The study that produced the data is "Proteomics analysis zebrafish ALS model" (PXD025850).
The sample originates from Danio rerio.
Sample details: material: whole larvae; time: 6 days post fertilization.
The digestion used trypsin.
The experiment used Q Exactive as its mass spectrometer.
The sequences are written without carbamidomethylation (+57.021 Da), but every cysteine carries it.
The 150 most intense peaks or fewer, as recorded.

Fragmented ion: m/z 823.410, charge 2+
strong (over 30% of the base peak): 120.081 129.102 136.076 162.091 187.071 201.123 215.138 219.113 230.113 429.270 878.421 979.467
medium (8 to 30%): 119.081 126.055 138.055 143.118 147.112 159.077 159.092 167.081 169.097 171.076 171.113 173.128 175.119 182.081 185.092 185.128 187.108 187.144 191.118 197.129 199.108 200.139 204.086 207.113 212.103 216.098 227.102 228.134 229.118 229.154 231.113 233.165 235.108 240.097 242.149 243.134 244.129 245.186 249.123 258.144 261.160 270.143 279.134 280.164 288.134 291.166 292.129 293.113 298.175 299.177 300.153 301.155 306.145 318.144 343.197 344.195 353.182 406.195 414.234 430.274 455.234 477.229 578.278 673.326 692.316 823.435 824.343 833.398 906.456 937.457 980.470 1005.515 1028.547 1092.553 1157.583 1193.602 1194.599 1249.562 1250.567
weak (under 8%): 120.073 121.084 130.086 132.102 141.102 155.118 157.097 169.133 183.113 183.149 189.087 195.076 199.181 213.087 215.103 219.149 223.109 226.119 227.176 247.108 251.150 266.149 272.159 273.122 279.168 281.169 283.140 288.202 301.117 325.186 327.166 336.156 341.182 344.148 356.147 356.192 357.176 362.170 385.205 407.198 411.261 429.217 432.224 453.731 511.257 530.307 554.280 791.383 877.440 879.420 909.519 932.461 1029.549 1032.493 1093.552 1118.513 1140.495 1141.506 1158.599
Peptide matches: {"FASFTITSVNTADSGK": "almost certain, 99%"}
Formula: C72H112N18O26
Monoisotopic mass: 1644.7995 Da
Bond coverage: 13 of 15
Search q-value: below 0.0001
Protein: Myomesin-1 (myom1b, A0A8M6Z7G3)
Position in protein: 1425-1440
Protein's organism: Danio rerio
Neutral mass: 1644.805 Da
Residues whose order the peaks leave open: F1-A2, S14-G15
Fragment assignments: 147.112 = y1+ | 291.166 = y3+ | 406.195 = y4+ | 477.229 = y5+ | 578.278 = y6+ | 692.316 = y7+ | 791.383 = y8+ | 878.421 = y9+ | 979.467 = y10+ | 1092.553 = y11+ | 1193.602 = y12+ | 219.113 = b2+ | 306.145 = b3+ | 129.102 = y1-H2O+ | 130.086 = y1-NH3+ | 187.108 = y2-NH3+ | 288.134 = b3-H2O+ | 191.118 = a2+ | 318.144 = internal SFT-H2O | 336.156 = internal SFT | 120.081 = immonium F | 121.084 = immonium F 13C | 407.198 = y4+ 13C | 879.420 = y9+ 13C | 980.470 = y10+ 13C | 1093.552 = y11+ 13C | 1194.599 = y12+ 13C